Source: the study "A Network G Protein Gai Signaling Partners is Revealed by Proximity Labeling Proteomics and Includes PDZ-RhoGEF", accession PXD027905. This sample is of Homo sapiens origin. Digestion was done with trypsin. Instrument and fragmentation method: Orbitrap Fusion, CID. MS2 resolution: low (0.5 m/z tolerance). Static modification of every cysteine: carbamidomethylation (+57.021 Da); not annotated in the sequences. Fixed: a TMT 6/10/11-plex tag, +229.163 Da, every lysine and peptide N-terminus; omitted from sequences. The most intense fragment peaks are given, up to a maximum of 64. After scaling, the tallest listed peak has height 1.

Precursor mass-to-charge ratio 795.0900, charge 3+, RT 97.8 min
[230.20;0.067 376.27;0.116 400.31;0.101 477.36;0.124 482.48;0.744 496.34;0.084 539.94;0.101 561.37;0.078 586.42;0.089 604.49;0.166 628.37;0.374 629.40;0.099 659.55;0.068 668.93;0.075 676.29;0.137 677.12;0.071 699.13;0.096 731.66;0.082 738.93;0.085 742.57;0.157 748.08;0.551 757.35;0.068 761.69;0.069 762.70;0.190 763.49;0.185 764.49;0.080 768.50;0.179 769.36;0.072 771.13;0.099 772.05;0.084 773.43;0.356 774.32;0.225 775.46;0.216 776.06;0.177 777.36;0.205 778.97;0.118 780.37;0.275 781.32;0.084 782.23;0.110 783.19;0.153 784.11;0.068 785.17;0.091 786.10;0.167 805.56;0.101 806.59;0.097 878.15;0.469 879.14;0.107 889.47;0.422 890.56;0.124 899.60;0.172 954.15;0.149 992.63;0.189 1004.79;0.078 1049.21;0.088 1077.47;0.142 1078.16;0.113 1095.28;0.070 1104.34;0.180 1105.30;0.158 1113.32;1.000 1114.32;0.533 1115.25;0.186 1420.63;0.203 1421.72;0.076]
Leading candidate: GLWSTDSAEEDKETK
ID confidence: very high
Molecular formula: C95[13C]12H170N21[15N]3O36 | Precursor mass error: -1.7 ppm | Matched intensity: 32% | Bonds covered: 11 of 14 | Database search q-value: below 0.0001 | From protein: M-phase phosphoprotein 8 (MPHOSPH8, Q99549) | Species: Homo sapiens | Precursor neutral mass: 2382.248 Da | Order taken from the database: S4-T5, S7-A8, K12-E13
Ion assignments: y4(2+) (482.48) | y9(2+) (748.08) | b6 or b12(2+) (889.47) | b11 (1420.63) | y13(2+) (992.63) | y12(2+) (899.60) | y6(2+) (604.49) | b13(2+) (954.15) | y2 (477.36) | y1 (376.27) | y5(2+) (539.94) | b2 (400.31) | y10(2+) (805.56) | b3 (586.42) | y14(2+) (1049.21) | y9-H2O(2+) (738.93) | b14(2+) (1004.79) | b11 isotope (1421.72) | y7(2+) (668.93) | b5-NH3 (757.35)